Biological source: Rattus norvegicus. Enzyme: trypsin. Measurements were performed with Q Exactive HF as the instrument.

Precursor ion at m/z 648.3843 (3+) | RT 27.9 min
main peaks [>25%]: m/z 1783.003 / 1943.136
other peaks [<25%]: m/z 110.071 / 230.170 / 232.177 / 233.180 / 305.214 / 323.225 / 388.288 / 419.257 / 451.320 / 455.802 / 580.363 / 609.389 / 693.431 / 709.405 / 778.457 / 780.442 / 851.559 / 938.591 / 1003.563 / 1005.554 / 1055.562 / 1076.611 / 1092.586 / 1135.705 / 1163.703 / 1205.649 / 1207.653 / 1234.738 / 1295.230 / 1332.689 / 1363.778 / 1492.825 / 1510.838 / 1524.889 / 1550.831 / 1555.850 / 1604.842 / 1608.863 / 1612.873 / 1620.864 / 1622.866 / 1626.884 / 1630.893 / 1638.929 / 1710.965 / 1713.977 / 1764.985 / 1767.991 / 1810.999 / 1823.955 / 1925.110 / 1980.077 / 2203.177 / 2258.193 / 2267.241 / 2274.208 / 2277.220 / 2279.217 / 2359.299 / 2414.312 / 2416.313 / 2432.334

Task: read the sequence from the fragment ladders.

Neutral precursor mass: 1942.131 Da, from m/z 648.3843 at charge 3+.

y-ion series, C-terminus onward, starting at 19.018 (water plus a proton):
y1 451.320: +432.302 = K(+304.21)
y2 580.363: +129.043 = E
y3 709.405: +129.042 = E
y4 780.442: +71.037 = A
y6 1005.554: +225.112 = a gap (could be P + Q, in either order)
y7 1092.586: +87.032 = S
y8 1524.889: +432.303 = K(+304.21)
From the final y ion to the whole peptide (MH+): 418.25 = N with the terminal +304.21

The b series is read from the N-terminus and starts from a proton (1.007):
b1 419.257: +418.250 = N with the terminal +304.21
b2 851.559: +432.302 = K(+304.21)
b3 938.591: +87.032 = S
b5 1163.703: +225.112 = a gap (could be P + Q, in either order)
b6 1234.738: +71.035 = A
b7 1363.778: +129.040 = E
b8 1492.825: +129.047 = E
From the final b ion to the whole peptide (MH+ minus water): 432.30 = K(+304.21)

Putting the steps together: (+304.21)-NK(+304.21)S{225.112}AEEK(+304.21). This is not a full sequence.

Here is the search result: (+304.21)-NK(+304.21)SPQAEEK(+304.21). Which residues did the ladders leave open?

225.112 = PQ (calculated 225.111)
Peptide mass: 1942.131 Da (calculated).

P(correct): 99%
Peak assignments: {"tag ion": 305.214, "b1": 419.257, "y1": 451.320, "y2": 580.363, "y3": 709.405, "y4": 780.442, "b2": 851.559, "b3": 938.591, "y6": 1005.554, "y7": 1092.586, "a5": 1135.705, "b5": 1163.703, "b6": 1234.738, "b7": 1363.778, "b8": 1492.825, "y8": 1524.889, "p": 1943.136}